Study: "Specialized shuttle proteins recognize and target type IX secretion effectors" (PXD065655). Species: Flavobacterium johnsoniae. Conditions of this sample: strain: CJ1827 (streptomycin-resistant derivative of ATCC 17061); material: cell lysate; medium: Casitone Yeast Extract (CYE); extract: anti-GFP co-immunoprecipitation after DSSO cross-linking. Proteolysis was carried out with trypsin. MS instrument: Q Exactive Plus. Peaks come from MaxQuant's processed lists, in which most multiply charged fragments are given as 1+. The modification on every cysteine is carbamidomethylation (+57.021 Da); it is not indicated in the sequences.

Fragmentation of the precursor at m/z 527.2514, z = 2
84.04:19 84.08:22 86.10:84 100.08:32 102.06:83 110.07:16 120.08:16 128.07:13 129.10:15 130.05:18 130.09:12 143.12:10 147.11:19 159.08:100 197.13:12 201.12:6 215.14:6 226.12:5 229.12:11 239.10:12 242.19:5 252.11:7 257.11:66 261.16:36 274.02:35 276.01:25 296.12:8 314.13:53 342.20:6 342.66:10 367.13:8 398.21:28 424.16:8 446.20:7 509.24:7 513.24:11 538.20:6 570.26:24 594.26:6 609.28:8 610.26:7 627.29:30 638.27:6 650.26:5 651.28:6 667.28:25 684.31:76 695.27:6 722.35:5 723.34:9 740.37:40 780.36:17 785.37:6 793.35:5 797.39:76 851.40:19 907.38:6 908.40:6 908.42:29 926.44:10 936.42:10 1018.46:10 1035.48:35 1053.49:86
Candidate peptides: {"[Formyl]-VDAIFDM[Oxidation]AK": "highly likely, 90%"}
Modifications: formylation on the N-terminus and oxidation on M7; Chemical formula: C46H72N10O16S; Explained intensity: 36%; Taxon: Flavobacterium johnsoniae
Peak annotations: y(1) = 147.11; y(5) = 627.29; y(6) = 740.37; y(8) = 926.44; b(1) = 128.07; b(3) = 314.13; b(8) = 907.38; y(1)-H2O = 129.10; y(1)-NH3 = 130.09; y(2)-NH3 = 201.12; y(5)-H2O = 609.28; y(6)-H2O = 722.35; y(6)-NH3 = 723.34; y(8)-H2O = 908.42; b(3)-H2O = 296.12; a(1) = 100.08; precursor = 1053.49; Imm-K-NH3 = 84.08; Imm-L/I = 86.10; Imm-F = 120.08